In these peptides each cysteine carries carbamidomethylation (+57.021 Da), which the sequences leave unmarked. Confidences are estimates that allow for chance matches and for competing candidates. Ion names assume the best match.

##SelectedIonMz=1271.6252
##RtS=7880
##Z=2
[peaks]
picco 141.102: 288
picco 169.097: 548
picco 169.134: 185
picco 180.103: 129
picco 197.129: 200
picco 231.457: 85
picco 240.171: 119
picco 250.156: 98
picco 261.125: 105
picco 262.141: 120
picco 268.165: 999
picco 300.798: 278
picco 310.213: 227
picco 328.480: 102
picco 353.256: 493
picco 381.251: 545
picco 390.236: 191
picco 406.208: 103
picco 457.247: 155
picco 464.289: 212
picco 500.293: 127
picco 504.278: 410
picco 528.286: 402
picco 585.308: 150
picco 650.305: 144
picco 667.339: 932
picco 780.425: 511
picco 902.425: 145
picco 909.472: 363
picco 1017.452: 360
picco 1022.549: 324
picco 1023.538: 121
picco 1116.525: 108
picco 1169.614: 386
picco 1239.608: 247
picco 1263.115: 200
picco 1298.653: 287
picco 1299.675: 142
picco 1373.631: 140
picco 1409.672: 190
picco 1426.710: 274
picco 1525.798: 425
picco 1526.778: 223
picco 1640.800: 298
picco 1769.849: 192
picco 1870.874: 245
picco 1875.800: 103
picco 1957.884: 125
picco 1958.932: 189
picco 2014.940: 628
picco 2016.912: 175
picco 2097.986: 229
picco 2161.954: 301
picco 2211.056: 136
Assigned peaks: 141.102 -> a2, 169.097 -> b2, 169.134 -> internal PV-CO, 197.129 -> internal PV, 240.171 -> a3, 250.156 -> b3-H2O, 261.125 -> internal IM[Oxidation], 262.141 -> y2, 268.165 -> b3, 310.213 -> internal PVI, 353.256 -> a4, 381.251 -> b4, 390.236 -> y3, 406.208 -> internal YNK, 457.247 -> internal PVIM[Oxidation], 464.289 -> b5-CH4SO, 500.293 -> a5, 504.278 -> y4, 528.286 -> b5, 585.308 -> b6, 650.305 -> y5-NH3, 667.339 -> y5, 780.425 -> y6, 902.425 -> b9, 909.472 -> y7, 1017.452 -> b10, 1022.549 -> y8, 1116.525 -> b11, 1169.614 -> y9, 1263.115 -> precursor-NH3 2+, 1298.653 -> y10, 1373.631 -> b13, 1409.672 -> y11-NH3, 1426.710 -> y11, 1525.798 -> y12, 1640.800 -> y13, 1769.849 -> y14, 1870.874 -> y15, 2014.940 -> y17, 2097.986 -> y18-CH4SO, 2161.954 -> y18
Top hit: APVIM[Oxidation]GSTEDVQEFLEIYNKDK - 99%
Modified residues: oxidation on M5; Molecular formula: C112H176N26O39S; Matched intensity: 86%; Residues whose order the peaks leave open: A1-P2, D21-K22

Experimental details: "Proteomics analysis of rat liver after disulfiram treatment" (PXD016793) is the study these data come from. Source organism: Rattus norvegicus. Conditions of this sample: strain: Sprague-Dawley; material: liver; treatment: none (standard diet alone); dose: 0 mg/kg body weight; medium: standard diet; time: 12 weeks. Proteins were cut into peptides with trypsin. Run on Q Exactive, fragmented with HCD.